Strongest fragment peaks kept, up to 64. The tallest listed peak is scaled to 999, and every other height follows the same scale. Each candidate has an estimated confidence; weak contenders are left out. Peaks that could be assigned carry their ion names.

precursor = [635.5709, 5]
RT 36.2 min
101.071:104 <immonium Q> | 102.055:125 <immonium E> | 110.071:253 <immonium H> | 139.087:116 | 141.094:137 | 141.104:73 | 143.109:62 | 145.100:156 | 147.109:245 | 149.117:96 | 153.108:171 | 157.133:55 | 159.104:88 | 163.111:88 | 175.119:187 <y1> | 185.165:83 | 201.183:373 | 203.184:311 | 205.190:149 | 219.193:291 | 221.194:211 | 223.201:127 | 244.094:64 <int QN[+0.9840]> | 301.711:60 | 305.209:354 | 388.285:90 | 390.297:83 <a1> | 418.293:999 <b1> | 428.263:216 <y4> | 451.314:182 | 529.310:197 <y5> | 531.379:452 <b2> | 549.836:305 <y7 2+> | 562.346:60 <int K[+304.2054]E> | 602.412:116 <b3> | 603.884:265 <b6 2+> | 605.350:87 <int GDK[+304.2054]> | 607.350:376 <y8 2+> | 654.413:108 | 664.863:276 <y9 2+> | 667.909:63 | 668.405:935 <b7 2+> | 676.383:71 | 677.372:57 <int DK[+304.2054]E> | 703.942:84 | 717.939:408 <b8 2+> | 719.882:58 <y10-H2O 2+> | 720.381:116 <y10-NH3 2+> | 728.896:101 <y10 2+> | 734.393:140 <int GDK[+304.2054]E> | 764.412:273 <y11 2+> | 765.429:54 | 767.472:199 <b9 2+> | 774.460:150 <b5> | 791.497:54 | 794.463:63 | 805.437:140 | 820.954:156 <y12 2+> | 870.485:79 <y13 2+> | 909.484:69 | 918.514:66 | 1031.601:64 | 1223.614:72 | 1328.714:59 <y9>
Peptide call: [+304.2054]-IIAGDK[+304.2054]EVVIAQN[+0.9840]DK[+304.2054]HTGPVR
Reliability: 0.99
Elemental formula: C119[13C]21H237N38[15N]3O41
Calculated monoisotopic mass: 3172.8336 Da
Bond coverage: 16 of 20
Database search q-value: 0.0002
Residues whose order the peaks leave open: G4-D5, K15-H16, G18-V20

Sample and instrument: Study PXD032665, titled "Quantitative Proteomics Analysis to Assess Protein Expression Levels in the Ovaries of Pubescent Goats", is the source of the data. The sample under study is from Capra hircus. Recorded for this sample: strain: Anhui white goat; material: ovary; itraq mix: prepubertal and pubertal ovaries. Protein digestion was performed with trypsin. Acquisition was done on Q Exactive HF.